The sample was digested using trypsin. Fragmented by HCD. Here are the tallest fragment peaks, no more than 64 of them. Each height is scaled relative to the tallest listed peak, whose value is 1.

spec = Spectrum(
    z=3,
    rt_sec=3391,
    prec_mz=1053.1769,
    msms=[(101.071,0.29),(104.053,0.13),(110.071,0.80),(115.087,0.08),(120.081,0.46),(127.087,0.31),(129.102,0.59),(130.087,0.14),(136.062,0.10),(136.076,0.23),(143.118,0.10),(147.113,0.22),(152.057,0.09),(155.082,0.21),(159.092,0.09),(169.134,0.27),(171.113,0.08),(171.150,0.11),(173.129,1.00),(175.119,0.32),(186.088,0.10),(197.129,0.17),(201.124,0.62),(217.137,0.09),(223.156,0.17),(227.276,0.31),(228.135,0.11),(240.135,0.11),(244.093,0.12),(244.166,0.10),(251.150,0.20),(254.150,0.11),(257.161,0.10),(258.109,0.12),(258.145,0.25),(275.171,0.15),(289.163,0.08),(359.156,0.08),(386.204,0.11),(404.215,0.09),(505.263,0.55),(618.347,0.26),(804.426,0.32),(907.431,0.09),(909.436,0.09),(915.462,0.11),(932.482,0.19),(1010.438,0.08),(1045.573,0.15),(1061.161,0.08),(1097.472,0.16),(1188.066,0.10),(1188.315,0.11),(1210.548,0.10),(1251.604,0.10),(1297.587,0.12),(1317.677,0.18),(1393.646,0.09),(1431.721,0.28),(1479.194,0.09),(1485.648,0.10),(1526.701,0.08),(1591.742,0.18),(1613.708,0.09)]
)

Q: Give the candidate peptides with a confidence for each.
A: TVMDQEQQHLSMGQINGSQLQWITEQK - 99%

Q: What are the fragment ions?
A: 173.129 a2 | 110.071 imm(H) | 201.124 b2 | 129.102 y1-18 | 505.263 y4 | 804.426 y6 | 101.071 imm(Q) | 1431.721 y12 | 618.347 y5 | 258.145 y2-17 | 147.113 y1 | 251.150 int HL | 932.482 y7 | 1317.677 y11 | 223.156 int HL-28 | 1097.472 b9 | 275.171 y2 | 1045.573 y8 | 130.087 y1-17 | 104.053 imm(M) | 244.093 int DQ | 1297.587 b11 | 258.109 int QE | 915.462 y7-17 | 228.135 int IN | 386.204 y3-18 | 186.088 int GQ | 257.161 y2-18 | 1485.648 b13 | 1210.548 b10 | 404.215 y3 | 159.092 imm(W) | 1613.708 b14 | 1479.194 y25^2+ | 359.156 int TEQ

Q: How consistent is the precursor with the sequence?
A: The error is +3.8 ppm, given a calculated m/z of 1053.1729.

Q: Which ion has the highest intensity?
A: m/z 173.129, ion a2, the first 2 residues (TV), charge 1+, minus CO.

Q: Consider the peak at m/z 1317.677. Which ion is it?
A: The ion observed at m/z 1317.677 is y11. It represents the last 11 residues (GSQLQWITEQK), charge 1+.

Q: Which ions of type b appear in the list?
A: b2, b9, b10, b11, b13 and b14.